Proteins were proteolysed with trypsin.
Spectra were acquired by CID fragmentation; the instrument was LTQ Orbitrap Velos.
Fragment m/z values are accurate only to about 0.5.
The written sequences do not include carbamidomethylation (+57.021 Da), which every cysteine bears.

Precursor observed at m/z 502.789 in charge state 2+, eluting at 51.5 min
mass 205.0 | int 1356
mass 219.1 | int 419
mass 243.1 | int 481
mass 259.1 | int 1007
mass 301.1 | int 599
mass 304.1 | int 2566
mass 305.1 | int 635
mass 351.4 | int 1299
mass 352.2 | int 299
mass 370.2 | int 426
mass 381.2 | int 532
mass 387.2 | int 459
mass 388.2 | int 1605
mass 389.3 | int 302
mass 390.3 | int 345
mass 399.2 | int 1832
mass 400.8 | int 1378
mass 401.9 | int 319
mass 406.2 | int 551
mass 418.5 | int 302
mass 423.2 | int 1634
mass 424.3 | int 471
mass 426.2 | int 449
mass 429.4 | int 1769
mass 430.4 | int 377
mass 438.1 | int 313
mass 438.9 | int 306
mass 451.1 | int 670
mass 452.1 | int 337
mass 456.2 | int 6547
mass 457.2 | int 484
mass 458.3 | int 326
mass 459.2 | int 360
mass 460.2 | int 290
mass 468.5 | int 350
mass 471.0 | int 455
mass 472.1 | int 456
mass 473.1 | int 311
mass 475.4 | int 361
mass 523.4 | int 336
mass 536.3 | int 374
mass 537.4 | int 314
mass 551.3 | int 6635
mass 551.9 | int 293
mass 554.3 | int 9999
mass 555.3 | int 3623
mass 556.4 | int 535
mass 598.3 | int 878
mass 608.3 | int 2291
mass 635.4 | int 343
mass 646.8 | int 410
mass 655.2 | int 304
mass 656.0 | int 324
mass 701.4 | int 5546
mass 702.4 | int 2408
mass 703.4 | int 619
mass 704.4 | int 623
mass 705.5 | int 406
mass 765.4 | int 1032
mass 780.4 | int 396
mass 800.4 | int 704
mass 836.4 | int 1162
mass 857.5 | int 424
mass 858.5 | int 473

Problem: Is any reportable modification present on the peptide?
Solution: No, none.

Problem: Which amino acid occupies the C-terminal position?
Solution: Lysine, symbol K.

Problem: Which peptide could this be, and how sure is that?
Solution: FGVFPRPGK
Conf.: confident

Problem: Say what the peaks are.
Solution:
205.0 → b2
301.1 → y3
304.1 → b3
351.4 → y6²⁺
400.8 → y7²⁺
423.2 → a4
429.4 → y8²⁺
536.3 → y5-H2O
554.3 → y5
555.3 → y5 M+1
701.4 → y6
702.4 → y6 M+1
704.4 → b6
800.4 → y7
857.5 → y8
858.5 → b8

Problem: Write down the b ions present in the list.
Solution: b2, b3, b6 and b8.

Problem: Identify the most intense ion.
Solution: The m/z 554.3 peak is y5, meaning the last 5 residues (PRPGK), charge 1+.